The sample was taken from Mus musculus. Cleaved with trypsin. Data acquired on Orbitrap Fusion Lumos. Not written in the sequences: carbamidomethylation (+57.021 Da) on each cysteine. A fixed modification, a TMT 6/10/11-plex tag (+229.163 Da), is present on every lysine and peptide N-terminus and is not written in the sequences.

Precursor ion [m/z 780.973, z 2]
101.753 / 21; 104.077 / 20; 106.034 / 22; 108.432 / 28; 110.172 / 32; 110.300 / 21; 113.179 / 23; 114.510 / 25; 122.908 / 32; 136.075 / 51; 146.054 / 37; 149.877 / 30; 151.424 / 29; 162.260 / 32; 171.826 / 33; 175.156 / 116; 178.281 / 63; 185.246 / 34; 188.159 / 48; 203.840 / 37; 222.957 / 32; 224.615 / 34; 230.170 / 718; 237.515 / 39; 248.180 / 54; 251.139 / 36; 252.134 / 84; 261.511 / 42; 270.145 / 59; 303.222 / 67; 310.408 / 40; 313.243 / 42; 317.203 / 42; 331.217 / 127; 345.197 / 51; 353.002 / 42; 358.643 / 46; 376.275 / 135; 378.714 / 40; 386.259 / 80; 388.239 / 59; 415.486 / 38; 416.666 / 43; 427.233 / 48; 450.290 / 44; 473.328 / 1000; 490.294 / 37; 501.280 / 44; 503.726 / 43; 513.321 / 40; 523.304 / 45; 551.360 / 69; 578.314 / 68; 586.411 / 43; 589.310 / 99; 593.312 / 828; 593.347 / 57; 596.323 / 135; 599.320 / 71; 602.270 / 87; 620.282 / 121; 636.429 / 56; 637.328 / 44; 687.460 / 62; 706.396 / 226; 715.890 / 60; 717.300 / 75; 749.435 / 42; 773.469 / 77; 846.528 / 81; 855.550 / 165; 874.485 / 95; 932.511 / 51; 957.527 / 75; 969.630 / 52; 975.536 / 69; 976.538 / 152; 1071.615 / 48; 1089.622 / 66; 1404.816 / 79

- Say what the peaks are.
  [(376.275, "y1"), (473.328, "y2"), (586.411, "y3"), (687.460, "y4"), (855.550, "y6"), (331.217, "b1"), (593.312, "b3"), (706.396, "b4"), (874.485, "b6"), (975.536, "b7"), (957.527, "b7-H2O"), (303.222, "a1"), (450.290, "a2"), (252.134, "int. PAT-H2O"), (270.145, "int. PAT"), (230.170, "tag ion")]

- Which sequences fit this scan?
  TFDLPATIPK, 0.99

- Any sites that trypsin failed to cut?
  No site was missed.

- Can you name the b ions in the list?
  b1, b3, b4, b6 and b7.

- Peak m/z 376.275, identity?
  The signal at m/z 376.275 corresponds to y1, namely the last residue (K), charge 1+.